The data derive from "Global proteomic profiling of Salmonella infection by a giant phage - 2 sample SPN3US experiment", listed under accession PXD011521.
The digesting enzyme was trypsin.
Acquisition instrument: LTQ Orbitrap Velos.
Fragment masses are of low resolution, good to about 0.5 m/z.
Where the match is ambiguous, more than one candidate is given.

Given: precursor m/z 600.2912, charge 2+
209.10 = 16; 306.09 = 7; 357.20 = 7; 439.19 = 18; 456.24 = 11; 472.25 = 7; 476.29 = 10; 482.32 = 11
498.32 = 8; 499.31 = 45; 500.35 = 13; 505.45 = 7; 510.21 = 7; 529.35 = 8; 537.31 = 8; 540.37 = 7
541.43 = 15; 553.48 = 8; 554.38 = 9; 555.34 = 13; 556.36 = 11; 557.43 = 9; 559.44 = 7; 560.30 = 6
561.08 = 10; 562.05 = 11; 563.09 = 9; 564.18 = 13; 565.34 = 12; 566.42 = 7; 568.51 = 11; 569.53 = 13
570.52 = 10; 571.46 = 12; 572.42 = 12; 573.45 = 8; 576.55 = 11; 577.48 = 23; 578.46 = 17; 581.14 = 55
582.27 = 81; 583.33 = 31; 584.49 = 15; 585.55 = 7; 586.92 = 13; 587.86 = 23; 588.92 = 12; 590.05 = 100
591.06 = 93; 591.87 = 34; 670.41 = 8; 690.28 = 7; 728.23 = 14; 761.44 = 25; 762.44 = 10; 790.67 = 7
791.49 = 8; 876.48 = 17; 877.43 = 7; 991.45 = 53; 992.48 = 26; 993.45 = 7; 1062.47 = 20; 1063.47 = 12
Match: HADN[+0.9840]ALTFGPR
How sure: 99%
Modified residues: deamidation on N4; Precursor error: -4.4 ppm; Explained intensity: 21%; Bond coverage: 6 of 10; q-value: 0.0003; Neutral mass: 1198.568 Da
Fragment ions:
ion	m/z
b(2)	209.10
b(3)-H2O	306.09
b(4)	439.19
y(4)	476.29
b(5)	510.21
y(5)-H2O	559.44
y(6)	690.28
y(7)	761.44
y(7)+i	762.44
y(8)	876.48
y(8)+i	877.43
y(9)	991.45
y(9)+i	992.48
y(10)	1062.47
y(10)+i	1063.47